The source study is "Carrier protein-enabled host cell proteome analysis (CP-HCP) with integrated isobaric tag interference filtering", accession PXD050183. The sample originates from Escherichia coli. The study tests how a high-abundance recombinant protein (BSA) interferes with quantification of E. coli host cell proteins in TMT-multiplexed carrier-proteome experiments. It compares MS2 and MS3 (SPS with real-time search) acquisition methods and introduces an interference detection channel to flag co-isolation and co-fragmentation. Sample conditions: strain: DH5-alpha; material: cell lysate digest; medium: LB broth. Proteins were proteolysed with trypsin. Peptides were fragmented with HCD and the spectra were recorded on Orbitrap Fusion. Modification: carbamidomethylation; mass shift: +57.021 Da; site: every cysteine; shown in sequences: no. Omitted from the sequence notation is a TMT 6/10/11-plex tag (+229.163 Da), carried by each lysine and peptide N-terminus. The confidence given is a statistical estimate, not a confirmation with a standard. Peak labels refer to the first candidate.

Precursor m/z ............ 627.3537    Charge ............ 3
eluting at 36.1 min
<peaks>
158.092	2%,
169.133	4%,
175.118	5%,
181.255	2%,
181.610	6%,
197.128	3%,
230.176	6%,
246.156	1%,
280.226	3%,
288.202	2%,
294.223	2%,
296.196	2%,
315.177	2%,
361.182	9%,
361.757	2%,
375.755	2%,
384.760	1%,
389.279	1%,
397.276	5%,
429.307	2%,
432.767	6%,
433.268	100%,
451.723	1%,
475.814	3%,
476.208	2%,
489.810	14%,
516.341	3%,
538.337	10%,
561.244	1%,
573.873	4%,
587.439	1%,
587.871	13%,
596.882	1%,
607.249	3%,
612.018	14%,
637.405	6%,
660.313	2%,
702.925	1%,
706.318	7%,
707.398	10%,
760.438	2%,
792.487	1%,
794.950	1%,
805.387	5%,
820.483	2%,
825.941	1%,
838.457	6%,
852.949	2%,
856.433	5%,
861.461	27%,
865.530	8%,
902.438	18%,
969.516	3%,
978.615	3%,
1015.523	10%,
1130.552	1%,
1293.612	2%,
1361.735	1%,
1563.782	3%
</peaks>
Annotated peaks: 175.118 y(1), 246.156 y(2), 361.182 y(3), 476.208 y(4), 607.249 y(5), 706.318 y(6), 805.387 y(7), 902.438 y(8), 451.723 y(8)++, 1015.523 y(9), 1130.552 y(10), 1293.612 y(11), 587.439 b(1), 294.223 b(1)++, 375.755 b(2)++, 865.530 b(3), 433.268 b(3)++, 978.615 b(4), 489.810 b(4)++, 538.337 b(5)++, 587.871 b(6)++, 637.405 b(7)++, 702.925 b(8)++, 760.438 b(9)++, 158.092 y(1)-NH3, 169.133 int PV-CO, 197.128 int PV, 296.196 int PVV
Peptide call: KYDIPVVMDS(+27.99)AR
P(correct): 0.90
Mods: formylation on S10; Monoisotopic mass: 1879.0279 Da; Precursor mass error: +6.0 ppm; Bonds covered: 11 of 11; Stretches of unproven order: none